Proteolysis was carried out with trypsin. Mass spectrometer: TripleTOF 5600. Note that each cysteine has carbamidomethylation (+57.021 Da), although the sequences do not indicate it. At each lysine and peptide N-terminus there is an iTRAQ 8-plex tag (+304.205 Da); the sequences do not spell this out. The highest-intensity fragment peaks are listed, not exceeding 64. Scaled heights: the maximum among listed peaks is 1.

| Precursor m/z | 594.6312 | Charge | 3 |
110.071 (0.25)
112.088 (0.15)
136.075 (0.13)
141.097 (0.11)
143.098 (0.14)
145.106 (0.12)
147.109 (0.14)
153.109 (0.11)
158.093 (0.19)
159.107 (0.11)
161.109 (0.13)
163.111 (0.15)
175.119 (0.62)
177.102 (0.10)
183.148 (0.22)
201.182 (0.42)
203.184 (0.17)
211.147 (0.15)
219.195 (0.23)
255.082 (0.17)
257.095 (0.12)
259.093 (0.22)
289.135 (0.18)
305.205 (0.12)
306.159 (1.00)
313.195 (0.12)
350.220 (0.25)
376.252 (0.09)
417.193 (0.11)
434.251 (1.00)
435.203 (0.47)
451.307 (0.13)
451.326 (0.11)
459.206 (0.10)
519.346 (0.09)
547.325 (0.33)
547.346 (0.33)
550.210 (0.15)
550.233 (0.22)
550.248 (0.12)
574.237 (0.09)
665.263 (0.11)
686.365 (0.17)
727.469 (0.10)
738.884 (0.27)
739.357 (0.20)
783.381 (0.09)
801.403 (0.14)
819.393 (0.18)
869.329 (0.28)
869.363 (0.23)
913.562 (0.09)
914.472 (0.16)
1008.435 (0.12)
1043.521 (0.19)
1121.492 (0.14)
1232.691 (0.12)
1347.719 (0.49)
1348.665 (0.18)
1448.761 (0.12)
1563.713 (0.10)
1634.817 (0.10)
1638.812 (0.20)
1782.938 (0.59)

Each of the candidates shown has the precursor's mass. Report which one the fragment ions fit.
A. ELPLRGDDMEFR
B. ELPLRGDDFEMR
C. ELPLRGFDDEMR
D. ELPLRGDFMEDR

Answer: C
Match counts for b and y ions: 6 for A, 10 for B, 13 for C and 8 for D.

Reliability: 99%
Annotated peaks: 175.119 (y1+ +R); 306.159 (y2+ +M); 435.203 (y3+ +E); 550.233 (y4+ +D); 665.263 (y5+ +D); 869.329 (y7+ +GF); 1348.665 (y11+); 434.251 (b1+ +E); 547.346 (b2+ +L); 913.562 (b5+ +PLR); 1232.691 (b8+ +GFD); 1347.719 (b9+ +D); 738.884 (b10++ +E); 158.093 (y1-NH3+); 289.135 (y2-NH3+); 417.193 (y3-H2O+); 1008.435 (y8-NH3+); 1121.492 (y9-NH3+); 519.346 (a2+); 183.148 (LP-CO internal); 211.147 (LP internal); 686.365 (PLRGFD internal); 112.088 (imm(R-NH3))